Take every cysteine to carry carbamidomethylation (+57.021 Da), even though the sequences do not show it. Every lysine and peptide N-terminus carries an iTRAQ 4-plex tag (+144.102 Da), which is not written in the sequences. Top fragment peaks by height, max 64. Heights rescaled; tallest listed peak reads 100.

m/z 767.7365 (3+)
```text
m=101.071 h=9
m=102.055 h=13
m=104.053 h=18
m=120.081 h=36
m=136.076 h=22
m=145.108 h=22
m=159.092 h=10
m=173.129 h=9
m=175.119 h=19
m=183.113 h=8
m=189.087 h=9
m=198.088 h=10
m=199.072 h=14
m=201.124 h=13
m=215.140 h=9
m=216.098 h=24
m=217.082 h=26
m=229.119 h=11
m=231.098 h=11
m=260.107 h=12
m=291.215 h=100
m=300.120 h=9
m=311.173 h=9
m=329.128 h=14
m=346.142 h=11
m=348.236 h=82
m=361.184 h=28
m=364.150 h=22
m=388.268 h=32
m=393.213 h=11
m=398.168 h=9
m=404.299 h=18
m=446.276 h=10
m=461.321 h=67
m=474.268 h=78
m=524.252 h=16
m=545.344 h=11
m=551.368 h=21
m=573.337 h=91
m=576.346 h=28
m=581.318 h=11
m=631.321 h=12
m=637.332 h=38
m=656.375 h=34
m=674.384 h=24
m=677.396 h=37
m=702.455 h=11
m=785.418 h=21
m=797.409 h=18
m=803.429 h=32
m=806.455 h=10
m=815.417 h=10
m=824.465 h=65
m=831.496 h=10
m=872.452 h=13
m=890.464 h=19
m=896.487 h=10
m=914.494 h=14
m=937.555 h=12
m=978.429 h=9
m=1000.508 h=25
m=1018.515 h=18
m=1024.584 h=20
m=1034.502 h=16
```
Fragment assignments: 101.071 imm(Q) | 102.055 imm(E) | 104.053 imm(M) | 120.081 imm(F) | 145.108 cleaved tag | 173.129 int(VT-CO) | 183.113 int(VT-H2O) | 189.087 int(ES-CO) | 198.088 int(SQ-H2O) | 199.072 int(ES-H2O) | 201.124 int(VT) | 216.098 int(SQ) | 217.082 int(ES) | 229.119 int(DI) | 231.098 int(TE) | 260.107 int(QM) | 291.215 y1+ | 346.142 int(FTD-H2O) | 348.236 y2+ | 361.184 b2+ | 364.150 int(FTD) | 446.276 a3+ | 461.321 y3+ | 474.268 b3+ | 545.344 a4+ | 573.337 b4+ | 576.346 y4+ | 656.375 b5-H2O+ | 674.384 b5+ | 677.396 y5+ | 785.418 b6-H2O+ | 803.429 b6+ | 806.455 y6-H2O+ | 824.465 y6+ | 872.452 b7-H2O+ | 890.464 b7+ | 937.555 y7+ | 1000.508 b8-H2O+ | 1018.515 b8+ | 1024.584 y8+
Proposed peptides:
1. SELVTESQMQSIFTDIGK - 99%
Mods: only the fixed ones | Molecular formula: C94[13C]6H165N23[15N]2O34S | Calculated mass: 2300.1813 Da | Share of listed intensity explained: 76% | Bonds covered: 15 of 17 | Source protein: Nuclear pore complex protein Nup160 (Nup160, Q9Z0W3) | Position in protein: 141-158 | Taxon: Mus musculus | Residues the ladder does not order: S1-E2, M9-Q10

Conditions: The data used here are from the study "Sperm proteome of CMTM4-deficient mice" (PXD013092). organism=Mus musculus. Experimental condition: material: sperm; itraq mix: Cmtm4 knockout and wild type. Protease: trypsin. The measurements were made on Q Exactive.